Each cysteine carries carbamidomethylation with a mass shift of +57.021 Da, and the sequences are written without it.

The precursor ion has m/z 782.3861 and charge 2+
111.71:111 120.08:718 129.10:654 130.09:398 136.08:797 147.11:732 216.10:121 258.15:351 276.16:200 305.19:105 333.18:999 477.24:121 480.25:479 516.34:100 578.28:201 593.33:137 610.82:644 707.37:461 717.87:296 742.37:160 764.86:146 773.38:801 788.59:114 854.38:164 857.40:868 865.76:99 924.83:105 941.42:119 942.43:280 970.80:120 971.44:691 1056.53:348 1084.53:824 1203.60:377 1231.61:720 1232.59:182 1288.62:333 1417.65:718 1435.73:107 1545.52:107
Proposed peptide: EVDRLEDNLFGEK
Confidence in the match: 99%
Elemental formula: C67H106N18O25
Bond coverage: 9 of 12
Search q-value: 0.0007
From protein: Per a 7.02 allergen (A0A2P0XIF1)
Species: Periplaneta americana
Precursor neutral mass: 1562.758 Da
Order taken from the database: V2-D3, R4-E6
Labelled peaks: 333.18 -> y3, 857.40 -> b7, 1084.53 -> b9, 773.38 -> precursor-H2O 2+, 147.11 -> y1, 1231.61 -> b10, 120.08 -> imm F, 1417.65 -> b12, 971.44 -> b8, 129.10 -> y1-H2O, 610.82 -> y10 2+, 480.25 -> y4, 707.37 -> y6, 130.09 -> y1-NH3, 1203.60 -> y10-NH3, 258.15 -> y2-H2O, 1056.53 -> a9, 1288.62 -> b11, 717.87 -> y12 2+, 276.16 -> y2, 742.37 -> b6, 593.33 -> y5

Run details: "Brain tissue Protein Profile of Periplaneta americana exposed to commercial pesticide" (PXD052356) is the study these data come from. The sample is from Periplaneta americana. Brain lysate in urea/thiourea buffer, TCEP/DTT reduction, trypsin digestion, desalting; EASY-nLC 1200 with PepMap C18 50 cm column, 60 min gradient; Q Exactive Plus Orbitrap, m/z 350-2000. Protease for the digest: trypsin. MS2 fragmentation method: HCD.